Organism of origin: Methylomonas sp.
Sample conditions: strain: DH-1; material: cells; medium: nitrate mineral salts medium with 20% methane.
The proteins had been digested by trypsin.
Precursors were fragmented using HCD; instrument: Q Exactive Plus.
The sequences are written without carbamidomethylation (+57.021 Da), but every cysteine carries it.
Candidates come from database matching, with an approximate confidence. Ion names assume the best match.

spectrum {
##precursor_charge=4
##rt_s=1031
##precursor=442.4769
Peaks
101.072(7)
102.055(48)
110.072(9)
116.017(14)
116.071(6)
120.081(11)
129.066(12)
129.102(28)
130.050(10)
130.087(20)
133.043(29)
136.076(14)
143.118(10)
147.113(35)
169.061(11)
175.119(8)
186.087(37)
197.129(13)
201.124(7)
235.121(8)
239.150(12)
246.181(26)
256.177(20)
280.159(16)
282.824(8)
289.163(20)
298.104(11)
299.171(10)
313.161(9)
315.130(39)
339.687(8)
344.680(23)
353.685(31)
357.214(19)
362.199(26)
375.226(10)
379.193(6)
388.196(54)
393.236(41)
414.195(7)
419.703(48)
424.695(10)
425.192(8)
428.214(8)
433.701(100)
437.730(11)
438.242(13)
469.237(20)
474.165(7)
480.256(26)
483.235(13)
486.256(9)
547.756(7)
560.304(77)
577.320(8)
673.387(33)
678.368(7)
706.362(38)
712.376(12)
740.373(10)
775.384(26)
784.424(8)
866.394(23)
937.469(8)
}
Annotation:
- immonium Q, 101.072
- immonium E, 102.055
- immonium H, 110.072
- b2-NH3 2+, 120.081
- y1-H2O, 129.102
- y1-NH3, 130.087
- immonium C(cam), 133.043
- y1, 147.113
- int GQ, 186.087
- int HP, 235.121
- b2-NH3, 239.150
- y2, 246.181
- b2, 256.177
- b5-H2O 2+, 280.159
- b5 2+, 289.163
- int IGQ, 299.171
- int GQE, 315.130
- b6-H2O 2+, 344.680
- b6 2+, 353.685
- y3-H2O, 357.214
- y3, 375.226
- b3, 393.236
- int GQEV, 414.195
- b7-H2O 2+, 424.695
- b7-NH3 2+, 425.192
- int EIGQ, 428.214
- b7 2+, 433.701
- int PSEC, 474.165
- b8 2+, 483.235
- y4-NH3, 486.256
- b9 2+, 547.756
- y5, 560.304
- b5, 577.320
- y6, 673.387
- a6, 678.368
- b6, 706.362
- y7-H2O, 784.424
- b7, 866.394
Possible peptides:
  VRHPSECVEIGQEVK, probability 99%
Modifications: only the fixed ones; Precursor mass error: +0.2 ppm; Intensity explained: 68%; Bond coverage: 11 of 14; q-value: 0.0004; Order not fixed by the main ion series: V1-R2, P4-S5, G11-Q12